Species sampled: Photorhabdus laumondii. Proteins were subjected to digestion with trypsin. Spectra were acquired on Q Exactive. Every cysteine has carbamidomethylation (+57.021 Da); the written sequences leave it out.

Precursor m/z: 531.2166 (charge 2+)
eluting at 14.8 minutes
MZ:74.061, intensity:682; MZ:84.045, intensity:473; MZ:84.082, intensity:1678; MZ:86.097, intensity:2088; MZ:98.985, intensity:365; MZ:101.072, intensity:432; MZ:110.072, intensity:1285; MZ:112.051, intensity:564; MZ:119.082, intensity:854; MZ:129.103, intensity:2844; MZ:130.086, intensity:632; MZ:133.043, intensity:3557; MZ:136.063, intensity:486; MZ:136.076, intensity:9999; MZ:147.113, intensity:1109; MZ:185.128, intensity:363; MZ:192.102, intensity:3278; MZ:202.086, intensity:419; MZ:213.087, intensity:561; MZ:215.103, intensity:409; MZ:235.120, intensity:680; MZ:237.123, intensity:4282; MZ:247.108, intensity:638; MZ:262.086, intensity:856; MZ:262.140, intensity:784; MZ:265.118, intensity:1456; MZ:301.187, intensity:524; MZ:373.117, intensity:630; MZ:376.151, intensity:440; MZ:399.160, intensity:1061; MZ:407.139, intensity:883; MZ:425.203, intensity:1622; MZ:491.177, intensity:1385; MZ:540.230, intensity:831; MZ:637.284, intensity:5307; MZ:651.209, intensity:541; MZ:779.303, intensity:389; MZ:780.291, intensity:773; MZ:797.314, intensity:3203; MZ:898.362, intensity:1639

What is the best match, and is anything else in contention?
YTCPDYDK - 99%

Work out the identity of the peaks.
[(136.076, "imm. Y"), (637.284, "y5"), (237.123, "a2"), (133.043, "imm. C(cam)"), (797.314, "y6"), (129.103, "y1-H2O"), (84.082, "imm. K-NH3"), (898.362, "y7"), (425.203, "y3"), (265.118, "b2"), (491.177, "internal PDYD"), (147.113, "y1"), (399.160, "y6^2"), (407.139, "b3-H2O"), (262.086, "internal TC"), (540.230, "y4"), (262.140, "y2"), (780.291, "y6-NH3"), (74.061, "imm. T"), (247.108, "b2-H2O"), (130.086, "y1-NH3"), (373.117, "internal CPD"), (213.087, "internal PD"), (376.151, "internal PDY"), (779.303, "y6-H2O")]

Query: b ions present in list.
b2.